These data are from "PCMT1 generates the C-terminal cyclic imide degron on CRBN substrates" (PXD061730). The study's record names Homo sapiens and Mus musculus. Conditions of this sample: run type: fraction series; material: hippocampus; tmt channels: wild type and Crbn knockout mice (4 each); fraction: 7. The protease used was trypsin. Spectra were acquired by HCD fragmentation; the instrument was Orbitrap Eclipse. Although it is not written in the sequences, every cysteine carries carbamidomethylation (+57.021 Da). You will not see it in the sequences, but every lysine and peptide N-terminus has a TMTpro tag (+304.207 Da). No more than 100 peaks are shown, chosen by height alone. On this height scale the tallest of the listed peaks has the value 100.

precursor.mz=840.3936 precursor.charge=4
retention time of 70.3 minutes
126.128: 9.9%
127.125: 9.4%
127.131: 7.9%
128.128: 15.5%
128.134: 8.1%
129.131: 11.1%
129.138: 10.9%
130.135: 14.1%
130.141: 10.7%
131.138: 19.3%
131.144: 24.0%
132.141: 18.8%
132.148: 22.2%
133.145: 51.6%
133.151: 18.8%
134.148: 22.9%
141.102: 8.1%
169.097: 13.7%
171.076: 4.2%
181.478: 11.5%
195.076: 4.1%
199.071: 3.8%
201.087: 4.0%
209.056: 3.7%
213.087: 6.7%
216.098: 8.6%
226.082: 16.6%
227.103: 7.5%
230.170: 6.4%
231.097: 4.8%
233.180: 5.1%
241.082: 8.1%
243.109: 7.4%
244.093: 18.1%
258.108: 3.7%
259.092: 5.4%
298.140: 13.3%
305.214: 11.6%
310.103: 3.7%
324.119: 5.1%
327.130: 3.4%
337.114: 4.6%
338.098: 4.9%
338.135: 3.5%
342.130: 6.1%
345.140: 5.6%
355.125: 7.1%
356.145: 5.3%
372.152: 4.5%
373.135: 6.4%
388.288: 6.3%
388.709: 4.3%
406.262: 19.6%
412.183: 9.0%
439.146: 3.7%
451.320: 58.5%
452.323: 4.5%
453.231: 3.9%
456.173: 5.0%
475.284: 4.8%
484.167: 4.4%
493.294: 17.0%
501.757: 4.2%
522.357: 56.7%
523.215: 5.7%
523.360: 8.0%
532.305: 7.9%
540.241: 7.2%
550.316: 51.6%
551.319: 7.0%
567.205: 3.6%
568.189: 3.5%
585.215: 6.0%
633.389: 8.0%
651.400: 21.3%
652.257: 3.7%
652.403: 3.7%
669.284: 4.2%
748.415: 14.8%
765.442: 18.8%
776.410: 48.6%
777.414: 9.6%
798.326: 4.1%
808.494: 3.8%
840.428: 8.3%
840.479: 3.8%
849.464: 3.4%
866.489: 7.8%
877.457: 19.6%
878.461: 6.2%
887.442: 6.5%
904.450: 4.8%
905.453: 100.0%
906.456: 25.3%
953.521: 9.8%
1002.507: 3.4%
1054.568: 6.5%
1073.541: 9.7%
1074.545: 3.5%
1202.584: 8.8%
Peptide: TSGPEEPAENQEETENEETSTNEAK, very strong
Chemical formula: C124[13C]14H218N32[15N]4O60
Theoretical neutral mass: 3357.5465 Da
Error: -0.4 ppm
Bonds covered: 15 of 24
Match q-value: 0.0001
Organism: Mus musculus
Annotation: 126.128 is tag reporter, 127.125 is tag reporter, 127.131 is tag reporter, 128.128 is tag reporter, 128.134 is tag reporter, 129.131 is tag reporter, 129.138 is tag reporter, 130.135 is tag reporter, 130.141 is tag reporter, 131.138 is tag reporter, 131.144 is tag reporter, 132.141 is tag reporter, 132.148 is tag reporter, 133.145 is tag reporter, 133.151 is tag reporter, 134.148 is tag reporter, 141.102 is internal PA-CO, 169.097 is internal PA, 201.087 is internal AE, 213.087 is internal ET-H2O, 216.098 is internal TN, 226.082 is internal EN-H2O, 227.103 is internal PE, 231.097 is internal ET, 241.082 is internal EE-H2O, 243.109 is internal NQ, 244.093 is internal EN, 258.108 is internal QE, 259.092 is internal EE, 298.140 is internal EPA, 305.214 is intact tag, 327.130 is internal TEN-H2O, 338.135 is internal PEE-H2O, 345.140 is internal TEN, 355.125 is internal ENE-H2O, 356.145 is internal PEE, 372.152 is internal ENQ, 373.135 is internal ENE, 406.262 is b1, 412.183 is internal PAEN, 451.320 is y1, 452.323 is y1 isotope, 475.284 is b2-H2O, 493.294 is b2, 522.357 is y2, 523.360 is y2 isotope, 532.305 is b3-H2O, 540.241 is internal PAENQ, 550.316 is b3, 551.319 is b3 isotope, 633.389 is y3-H2O, 651.400 is y3, 652.403 is y3 isotope, 669.284 is internal PAENQE, 748.415 is y4-NH3, 765.442 is y4, 776.410 is b5, 777.414 is b5 isotope, 849.464 is y5-NH3, 866.489 is y5, 877.457 is a6, 878.461 is a6 isotope, 887.442 is b6-H2O, 905.453 is b6, 906.456 is b6 isotope, 953.521 is y6, 1002.507 is b7, 1054.568 is y7, 1073.541 is b8, 1074.545 is b8 isotope, 1202.584 is b9